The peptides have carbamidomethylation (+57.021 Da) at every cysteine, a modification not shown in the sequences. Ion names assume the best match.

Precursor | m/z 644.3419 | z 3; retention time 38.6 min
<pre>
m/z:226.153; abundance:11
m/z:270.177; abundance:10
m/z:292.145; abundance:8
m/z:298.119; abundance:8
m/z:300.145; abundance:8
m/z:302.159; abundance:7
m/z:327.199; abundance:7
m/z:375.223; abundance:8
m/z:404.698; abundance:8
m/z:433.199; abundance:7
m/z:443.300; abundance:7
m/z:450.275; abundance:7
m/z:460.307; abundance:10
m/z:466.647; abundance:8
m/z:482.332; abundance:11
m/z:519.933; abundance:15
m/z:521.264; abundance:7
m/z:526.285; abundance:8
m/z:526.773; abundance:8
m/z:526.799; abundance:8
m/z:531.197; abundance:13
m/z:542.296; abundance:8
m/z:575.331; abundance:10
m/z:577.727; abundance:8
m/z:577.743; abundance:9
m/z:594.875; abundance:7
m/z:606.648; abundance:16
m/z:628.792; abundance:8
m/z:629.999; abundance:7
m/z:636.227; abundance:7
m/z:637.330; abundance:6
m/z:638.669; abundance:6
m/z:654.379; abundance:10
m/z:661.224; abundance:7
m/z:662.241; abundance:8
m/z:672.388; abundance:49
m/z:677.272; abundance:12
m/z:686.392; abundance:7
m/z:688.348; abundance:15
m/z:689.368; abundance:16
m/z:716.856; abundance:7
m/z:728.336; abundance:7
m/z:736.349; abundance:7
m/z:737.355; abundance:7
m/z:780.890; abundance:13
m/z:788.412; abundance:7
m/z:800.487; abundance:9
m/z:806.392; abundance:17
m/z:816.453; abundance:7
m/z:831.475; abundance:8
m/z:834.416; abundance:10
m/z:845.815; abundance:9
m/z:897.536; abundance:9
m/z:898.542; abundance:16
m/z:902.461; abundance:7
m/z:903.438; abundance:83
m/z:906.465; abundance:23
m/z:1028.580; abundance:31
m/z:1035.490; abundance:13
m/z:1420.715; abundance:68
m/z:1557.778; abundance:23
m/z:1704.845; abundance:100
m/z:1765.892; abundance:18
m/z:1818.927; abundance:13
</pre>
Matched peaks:
226.153,internal PK
460.307,y4
519.933,y13^3
526.285,internal PDLTV
575.331,y5
606.648,y15^3
638.669,precursor-NH3^3
654.379,y6-H2O
672.388,y6
736.349,b12^2
788.412,b6
800.487,y7
834.416,b14-H2O^2
897.536,y8
903.438,b7
1028.580,y9
1420.715,y12
1557.778,y13
1704.845,y14
Leading candidate: LLFHYNDMPKPDLTVK
Confidence in the match: very strong, 99%
Modifications: none | Formula: C90H139N21O24S | Precursor error: +0.8 ppm | Matched intensity: 53% | Bonds covered: 11 of 15 | Protein match: Cytochrome c oxidase subunit 2 (coxB, A0A0H3CF54) | Organism: Caulobacter vibrioides | Measured neutral mass: 1930.004 Da

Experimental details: Taxon: Caulobacter vibrioides NA1000. Recorded for this sample: strain: NA1000; medium: PYE. The peptides come from proteins digested with trypsin. MS/MS acquired on timsTOF Pro.